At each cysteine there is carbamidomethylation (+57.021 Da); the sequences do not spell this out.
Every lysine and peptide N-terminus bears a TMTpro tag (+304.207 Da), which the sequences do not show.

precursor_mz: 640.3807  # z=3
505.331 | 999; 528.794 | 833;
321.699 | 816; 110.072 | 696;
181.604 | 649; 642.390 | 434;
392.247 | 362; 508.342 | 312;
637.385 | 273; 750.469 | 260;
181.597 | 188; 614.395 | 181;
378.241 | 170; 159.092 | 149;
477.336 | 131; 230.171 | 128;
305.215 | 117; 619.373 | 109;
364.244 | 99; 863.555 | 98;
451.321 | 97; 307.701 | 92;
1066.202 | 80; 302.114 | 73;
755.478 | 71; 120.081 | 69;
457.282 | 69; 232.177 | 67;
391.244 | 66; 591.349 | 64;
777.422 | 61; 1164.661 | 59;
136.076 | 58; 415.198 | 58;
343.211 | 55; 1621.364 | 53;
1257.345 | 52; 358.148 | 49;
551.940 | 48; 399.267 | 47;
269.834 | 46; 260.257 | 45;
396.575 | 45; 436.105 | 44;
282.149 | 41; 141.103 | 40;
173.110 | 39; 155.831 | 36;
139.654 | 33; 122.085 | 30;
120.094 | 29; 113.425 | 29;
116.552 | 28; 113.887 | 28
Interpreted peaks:
b2: 505.331
b6++: 528.794
b3++: 321.699
immonium H: 110.072
b3: 642.390
b1: 392.247
y2: 508.342
y3: 637.385
y4: 750.469
a3: 614.395
b4++: 378.241
immonium W: 159.092
a2: 477.336
intact tag: 305.215
y3-H2O: 619.373
y5: 863.555
y1: 451.321
internal WD: 302.114
b4: 755.478
y7: 1164.661
internal LWD: 415.198
Best match: SIHLWDLLEGK
Probability correct: 99%
Close rivals: nothing close
Molecular formula: C77[13C]14H145N17[15N]4O23
Calculated monoisotopic mass: 1918.1173 Da
Mass error: +1.5 ppm
Bond coverage: 9 of 10
Precursor neutral mass: 1918.120 Da
Termini: one end was not made by the enzyme

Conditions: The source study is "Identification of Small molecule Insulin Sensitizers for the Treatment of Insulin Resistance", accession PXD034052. Species of origin: Mus musculus. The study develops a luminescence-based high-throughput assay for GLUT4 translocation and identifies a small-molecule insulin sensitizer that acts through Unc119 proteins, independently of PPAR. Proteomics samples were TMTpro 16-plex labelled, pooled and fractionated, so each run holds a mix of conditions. Experimental condition: multiplex: pooled TMTpro-16plex channels of mixed experimental conditions. Proteins were subjected to digestion with trypsin. The mass spectrometer used was Orbitrap Eclipse, with HCD as the fragmentation method.